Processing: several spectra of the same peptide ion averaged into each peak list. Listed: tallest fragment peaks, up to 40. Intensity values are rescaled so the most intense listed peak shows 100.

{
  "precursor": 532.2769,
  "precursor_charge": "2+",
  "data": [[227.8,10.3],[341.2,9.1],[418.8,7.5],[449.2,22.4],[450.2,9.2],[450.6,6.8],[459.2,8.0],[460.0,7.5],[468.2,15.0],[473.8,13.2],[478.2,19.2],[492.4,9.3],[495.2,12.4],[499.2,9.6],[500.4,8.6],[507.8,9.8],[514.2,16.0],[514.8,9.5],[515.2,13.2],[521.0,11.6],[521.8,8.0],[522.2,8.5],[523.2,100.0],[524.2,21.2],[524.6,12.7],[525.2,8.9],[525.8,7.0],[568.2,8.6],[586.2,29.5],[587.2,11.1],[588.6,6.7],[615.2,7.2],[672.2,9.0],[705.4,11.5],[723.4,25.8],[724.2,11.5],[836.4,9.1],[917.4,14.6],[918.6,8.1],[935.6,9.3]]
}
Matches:
#1 GAVLHHGNMK | 99%
Explained intensity: 55%
Cleavages seen: 7 of 9
Stretches of unproven order: G1-A2, N8-M9
Fragment matches: 341.2 b4 | 418.8 y7++ | 449.2 y4 | 450.2 y4 13C | 468.2 y8++ | 478.2 b5 | 523.2 precursor-H2O++ | 586.2 y5 | 587.2 y5 13C | 615.2 b6 | 672.2 b7 | 723.4 y6 | 836.4 y7 | 917.4 b9 | 918.6 b9 13C | 935.6 y8

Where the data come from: The sample under study is from Danio rerio. Fragmentation was done with CID. Low-resolution MS/MS; allow 0.5 m/z on fragment masses.